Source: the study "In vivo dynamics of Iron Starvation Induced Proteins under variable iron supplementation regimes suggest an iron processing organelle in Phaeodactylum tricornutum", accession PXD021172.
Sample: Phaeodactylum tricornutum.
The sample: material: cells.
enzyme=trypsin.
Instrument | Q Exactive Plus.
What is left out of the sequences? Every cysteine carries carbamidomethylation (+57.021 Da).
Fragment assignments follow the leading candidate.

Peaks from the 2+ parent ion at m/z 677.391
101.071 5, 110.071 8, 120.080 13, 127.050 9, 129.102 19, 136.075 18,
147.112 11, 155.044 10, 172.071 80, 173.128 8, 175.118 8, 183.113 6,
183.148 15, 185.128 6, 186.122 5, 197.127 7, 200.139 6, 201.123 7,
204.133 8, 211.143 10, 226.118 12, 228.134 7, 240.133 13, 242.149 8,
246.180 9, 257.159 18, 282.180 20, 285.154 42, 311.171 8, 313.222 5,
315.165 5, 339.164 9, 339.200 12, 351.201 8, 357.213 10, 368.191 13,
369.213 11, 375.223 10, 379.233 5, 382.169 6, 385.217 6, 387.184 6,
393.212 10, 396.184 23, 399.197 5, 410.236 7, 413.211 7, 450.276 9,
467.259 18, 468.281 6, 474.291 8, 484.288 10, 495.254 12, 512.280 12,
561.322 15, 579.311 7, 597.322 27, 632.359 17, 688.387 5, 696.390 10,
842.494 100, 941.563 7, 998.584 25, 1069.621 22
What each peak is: 129.102 is y1-H2O+, 147.112 is y1+, 155.044 is b2-NH3+, 172.071 is b2+, 183.148 is internal-PI-CO, 185.128 is internal-IA, 197.127 is internal-VP, 200.139 is internal-NI-CO, 211.143 is internal-PI, 228.134 is internal-NI, 242.149 is internal-IAG, 246.180 is y2+, 257.159 is a3+, 282.180 is internal-PIA, 285.154 is b3+, 339.164 is b4-NH3+, 357.213 is y3-H2O+, 369.213 is internal-PIAS, 375.223 is y3+, 385.217 is a5+, 387.184 is internal-ASVE, 396.184 is b5-NH3+, 413.211 is b5+, 468.281 is internal-PIASV, 474.291 is y4+, 484.288 is a6+, 495.254 is b6-NH3+, 512.280 is b6+, 561.322 is y5+, 597.322 is internal-PIASVE, 632.359 is y6+, 842.494 is y8+, 941.563 is y9+, 998.584 is y10+, 1069.621 is y11+
Candidate sequences:
1) GNIAGVPIASVEVK (firm)
Modifications: none; Theoretical neutral mass: 1352.7664 Da; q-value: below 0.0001